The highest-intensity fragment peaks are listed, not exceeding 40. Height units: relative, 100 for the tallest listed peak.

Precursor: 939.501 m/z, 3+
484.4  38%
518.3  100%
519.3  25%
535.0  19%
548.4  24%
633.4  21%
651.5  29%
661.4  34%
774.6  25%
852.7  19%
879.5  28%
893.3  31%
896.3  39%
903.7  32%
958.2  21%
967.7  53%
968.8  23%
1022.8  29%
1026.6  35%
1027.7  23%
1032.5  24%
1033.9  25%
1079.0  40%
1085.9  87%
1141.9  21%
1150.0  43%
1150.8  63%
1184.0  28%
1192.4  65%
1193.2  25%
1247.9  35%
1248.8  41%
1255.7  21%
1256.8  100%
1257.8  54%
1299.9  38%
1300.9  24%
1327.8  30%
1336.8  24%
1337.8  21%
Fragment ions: y4 = 518.3 | y16^2 = 893.3 | y19^2 +LEE = 1079.0 | y21^2 +NL = 1192.4 | b2 +(itraq8)-EN = 548.4 | b3 +L = 661.4 | b4 +L = 774.6 | b5 +E = 903.7 | b6 +E = 1032.5 | b13^2 = 879.5 | b18^2 = 1150.0 | y5 or a3 = 633.4 | y4+i = 519.3
Candidate: (itraq8)-ENLLEEQGSIALRQGQIDNQTR
Reliability: fairly high
Runners-up: none
PTMs: an iTRAQ 8-plex tag on the N-terminus | Elemental formula: C110[13C]7H198N37[15N]O42 | Calculated monoisotopic mass: 2815.4731 Da | Intensity explained: 34% | Bonds covered: 8 of 21 | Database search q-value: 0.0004 | Measured neutral mass: 2815.481 Da | Residues whose order the peaks leave open: Q7-R13, Q14-D18, N19-R22

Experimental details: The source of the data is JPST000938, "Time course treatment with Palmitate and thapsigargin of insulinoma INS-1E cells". Species sampled: Rattus rattus. Experimental condition: material: INS-1E insulinoma cells; strain: INS-1E. Proteins were digested with trypsin. Tandem mass spectra were obtained on LTQ Orbitrap Velos by means of CID fragmentation. MS2 resolution: low (0.5 m/z tolerance).